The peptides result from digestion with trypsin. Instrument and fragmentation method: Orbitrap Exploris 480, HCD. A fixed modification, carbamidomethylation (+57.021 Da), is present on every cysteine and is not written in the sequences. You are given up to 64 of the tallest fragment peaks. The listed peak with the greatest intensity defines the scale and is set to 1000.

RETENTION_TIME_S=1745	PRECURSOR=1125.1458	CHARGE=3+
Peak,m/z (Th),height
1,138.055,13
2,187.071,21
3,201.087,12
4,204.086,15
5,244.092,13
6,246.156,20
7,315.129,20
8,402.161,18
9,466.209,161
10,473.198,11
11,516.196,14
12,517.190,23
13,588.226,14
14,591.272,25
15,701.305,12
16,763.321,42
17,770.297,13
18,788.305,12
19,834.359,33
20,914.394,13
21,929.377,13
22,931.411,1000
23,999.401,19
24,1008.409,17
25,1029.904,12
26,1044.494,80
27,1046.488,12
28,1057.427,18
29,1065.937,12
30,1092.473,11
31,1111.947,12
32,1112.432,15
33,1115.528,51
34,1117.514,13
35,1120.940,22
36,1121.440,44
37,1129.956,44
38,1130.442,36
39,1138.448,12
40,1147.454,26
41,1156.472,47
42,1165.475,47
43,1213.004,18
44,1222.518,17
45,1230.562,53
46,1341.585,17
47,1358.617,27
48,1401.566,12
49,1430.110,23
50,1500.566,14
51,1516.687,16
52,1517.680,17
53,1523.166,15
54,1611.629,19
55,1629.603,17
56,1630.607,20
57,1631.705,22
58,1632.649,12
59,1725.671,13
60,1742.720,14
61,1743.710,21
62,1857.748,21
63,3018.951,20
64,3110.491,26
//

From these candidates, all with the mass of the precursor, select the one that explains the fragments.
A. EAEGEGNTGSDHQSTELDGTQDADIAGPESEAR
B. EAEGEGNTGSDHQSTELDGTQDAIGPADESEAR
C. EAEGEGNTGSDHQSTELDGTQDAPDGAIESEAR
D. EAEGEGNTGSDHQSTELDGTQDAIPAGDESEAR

Select D (EAEGEGNTGSDHQSTELDGTQDAIPAGDESEAR).

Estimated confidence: secure, 99%
Fragment ions: 931.411: y9; 466.209: y9 2+; 1044.494: y10; 1230.562: y12; 1115.528: y11; 1165.475: b23 2+; 1156.472: b23-H2O 2+; 1121.440: b22-NH3 2+; 1129.956: b22 2+; 763.321: y7; 834.359: y8; 1358.617: y13; 591.272: y5; 1120.940: b22-H2O 2+; 1631.705: y16; 187.071: internal-EG; 1743.710: b17 M+1; 1857.748: b18; 315.129: internal-QDA; 246.156: y2; 1630.607: b16 M+1; 999.401: b20-H2O 2+; 1611.629: b16-H2O; 1213.004: b24-H2O 2+; 402.161: internal-EGNT; 1629.603: b16; 1517.680: y15 M+1; 1008.409: b20 2+; 1341.585: y13-NH3; 1516.687: y15; 1742.720: b17; 1500.566: b15; 516.196: b5; 1725.671: b17-NH3; 770.297: b8-H2O; 244.092: internal-QD; 929.377: b18 2+; 914.394: y9-NH3; 788.305: b8; 201.087: b2